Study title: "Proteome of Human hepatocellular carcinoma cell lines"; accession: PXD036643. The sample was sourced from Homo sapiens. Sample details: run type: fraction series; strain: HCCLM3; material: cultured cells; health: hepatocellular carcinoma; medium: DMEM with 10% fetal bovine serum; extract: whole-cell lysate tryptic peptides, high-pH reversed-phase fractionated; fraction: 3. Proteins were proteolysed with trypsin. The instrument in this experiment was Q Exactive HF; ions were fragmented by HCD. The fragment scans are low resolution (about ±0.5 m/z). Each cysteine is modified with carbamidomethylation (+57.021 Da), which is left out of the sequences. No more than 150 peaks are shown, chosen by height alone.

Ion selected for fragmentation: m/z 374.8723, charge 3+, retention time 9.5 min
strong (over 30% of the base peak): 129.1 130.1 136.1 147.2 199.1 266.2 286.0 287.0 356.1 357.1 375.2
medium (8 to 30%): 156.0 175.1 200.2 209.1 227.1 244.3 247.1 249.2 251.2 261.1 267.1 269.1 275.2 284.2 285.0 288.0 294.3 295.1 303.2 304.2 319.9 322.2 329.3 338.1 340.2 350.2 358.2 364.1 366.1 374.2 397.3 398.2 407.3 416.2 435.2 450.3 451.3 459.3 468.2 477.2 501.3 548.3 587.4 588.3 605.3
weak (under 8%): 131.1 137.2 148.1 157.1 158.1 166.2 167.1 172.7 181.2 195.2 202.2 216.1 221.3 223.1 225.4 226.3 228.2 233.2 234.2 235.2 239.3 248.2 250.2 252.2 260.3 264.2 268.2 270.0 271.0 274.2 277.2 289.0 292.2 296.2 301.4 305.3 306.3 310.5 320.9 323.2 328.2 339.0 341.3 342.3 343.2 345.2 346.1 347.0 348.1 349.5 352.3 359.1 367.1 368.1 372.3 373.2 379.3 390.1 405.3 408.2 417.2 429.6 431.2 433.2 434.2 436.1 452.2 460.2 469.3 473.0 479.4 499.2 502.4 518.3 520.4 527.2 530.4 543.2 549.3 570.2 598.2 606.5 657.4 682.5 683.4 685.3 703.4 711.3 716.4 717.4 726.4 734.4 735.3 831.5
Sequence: KYPEHAIHK, 0.99
Molecular formula: C52H79N15O13 | Mass error: -2.8 ppm | Explained intensity: 24% | Bond coverage: 7 of 8 | Protein: DNA replication licensing factor MCM5 (MCM5, P33992) | Taxon: Homo sapiens | Observed mass: 1121.595 Da | Specificity: one end was not made by the enzyme
Interpreted peaks: y1-H2O = 129.1 | imm Y = 136.1 | y1 = 147.2 | y3^2+ = 199.1 | y2-H2O = 266.2 | y2 = 284.2 | b2 = 292.2 | y5^2+ = 303.2 | b6^2+ = 364.1 | y3 = 397.3 | y7^2+ = 416.2 | y4 = 468.2 | b4 = 518.3 | y5 = 605.3 | y5 13C = 606.5 | b6 = 726.4 | y6 = 734.4 | y7 = 831.5